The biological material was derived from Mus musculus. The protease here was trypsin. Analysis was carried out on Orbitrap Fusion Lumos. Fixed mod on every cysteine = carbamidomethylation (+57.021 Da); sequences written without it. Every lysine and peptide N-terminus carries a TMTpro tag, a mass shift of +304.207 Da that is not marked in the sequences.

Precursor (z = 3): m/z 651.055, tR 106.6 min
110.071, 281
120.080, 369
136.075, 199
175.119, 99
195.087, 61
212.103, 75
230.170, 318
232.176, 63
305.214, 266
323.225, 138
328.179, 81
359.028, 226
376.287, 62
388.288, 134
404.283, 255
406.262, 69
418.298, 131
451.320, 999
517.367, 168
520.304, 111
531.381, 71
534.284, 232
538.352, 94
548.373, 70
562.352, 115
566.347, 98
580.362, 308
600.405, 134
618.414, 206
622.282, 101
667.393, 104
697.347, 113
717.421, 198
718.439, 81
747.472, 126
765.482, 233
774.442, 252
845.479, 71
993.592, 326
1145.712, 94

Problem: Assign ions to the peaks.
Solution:
m/z 110.071: H immonium
m/z 120.080: F immonium
m/z 195.087: int(GH)
m/z 305.214: whole tag
m/z 376.287: a1
m/z 404.283: b1
m/z 451.320: y1
m/z 517.367: b2
m/z 562.352: y2-H2O
m/z 580.362: y2
m/z 600.405: b3-H2O
m/z 618.414: b3
m/z 717.421: y3
m/z 747.472: b4-H2O
m/z 765.482: b4
m/z 774.442: y4
m/z 845.479: y5
m/z 993.592: b6

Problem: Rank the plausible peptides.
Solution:
- VITFIDLAGHEK [0.99]

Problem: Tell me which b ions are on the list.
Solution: b1, b2, b3, b4 and b6.

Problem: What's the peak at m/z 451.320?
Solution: mz=451.320; ion=y1; description=the last residue (K), charge 1+

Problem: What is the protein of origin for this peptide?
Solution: GTP-binding protein 1 (Gtpbp1, O08582), residues 247 to 258.

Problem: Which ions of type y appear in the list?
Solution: y1, y2, y3, y4 and y5.